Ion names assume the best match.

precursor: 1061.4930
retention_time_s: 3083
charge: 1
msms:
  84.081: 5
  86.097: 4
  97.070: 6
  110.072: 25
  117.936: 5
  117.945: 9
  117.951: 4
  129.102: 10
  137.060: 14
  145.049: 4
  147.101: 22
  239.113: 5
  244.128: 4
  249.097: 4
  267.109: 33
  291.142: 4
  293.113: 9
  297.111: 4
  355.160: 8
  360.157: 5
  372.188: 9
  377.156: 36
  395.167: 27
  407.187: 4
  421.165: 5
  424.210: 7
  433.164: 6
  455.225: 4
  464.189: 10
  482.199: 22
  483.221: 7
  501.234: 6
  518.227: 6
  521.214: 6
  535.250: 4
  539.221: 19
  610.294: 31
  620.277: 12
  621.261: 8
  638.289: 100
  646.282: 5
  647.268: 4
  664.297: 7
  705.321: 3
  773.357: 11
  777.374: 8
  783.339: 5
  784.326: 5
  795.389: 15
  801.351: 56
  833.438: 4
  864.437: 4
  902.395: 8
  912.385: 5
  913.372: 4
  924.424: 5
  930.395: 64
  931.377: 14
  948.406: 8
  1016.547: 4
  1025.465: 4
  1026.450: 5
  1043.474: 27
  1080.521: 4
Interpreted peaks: 86.10 imm(L/I), 110.07 imm(H), 239.11 a2, 244.13 SGV internal, 267.11 b2, 293.11 YE internal, 372.19 QSGV internal, 395.17 b3, 424.21 y3, 464.19 b4-H2O, 482.20 b4, 521.21 b5-H2O, 539.22 b5, 610.29 a6, 620.28 b6-H2O, 621.26 b6-NH3, 638.29 b6, 773.36 a7, 777.37 y7-H2O, 783.34 b7-H2O, 784.33 b7-NH3, 795.39 y7, 801.35 b7, 902.40 a8, 912.39 b8-H2O, 913.37 b8-NH3, 924.42 y8, 930.40 b8, 1043.47 p-H2O
Assignment: HEQSGVYEL
Confidence: almost certain
Modified residues: none; Formula: C46H68N12O17; Calculated monoisotopic mass: 1060.4825 Da; Precursor error: +3.0 ppm; Share of listed intensity explained: 69%; Bonds covered: 8 of 8; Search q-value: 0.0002; From protein: Angiopoietin-related protein 6 (ANGPTL6, Q8NI99); Residues: 268-276; Taxon: Homo sapiens; Stretches of unproven order: none

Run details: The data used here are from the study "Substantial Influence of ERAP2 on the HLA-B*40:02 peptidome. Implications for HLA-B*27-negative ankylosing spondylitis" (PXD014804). Material from Homo sapiens was analysed. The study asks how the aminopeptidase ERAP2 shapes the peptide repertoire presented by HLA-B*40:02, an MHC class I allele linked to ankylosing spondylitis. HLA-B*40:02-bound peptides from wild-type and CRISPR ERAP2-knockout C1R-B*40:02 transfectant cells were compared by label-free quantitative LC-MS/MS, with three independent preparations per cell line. The peptides under study were measured in the absence of a protease digestion step. Instrument used: Q Exactive. Fragmentation used: HCD.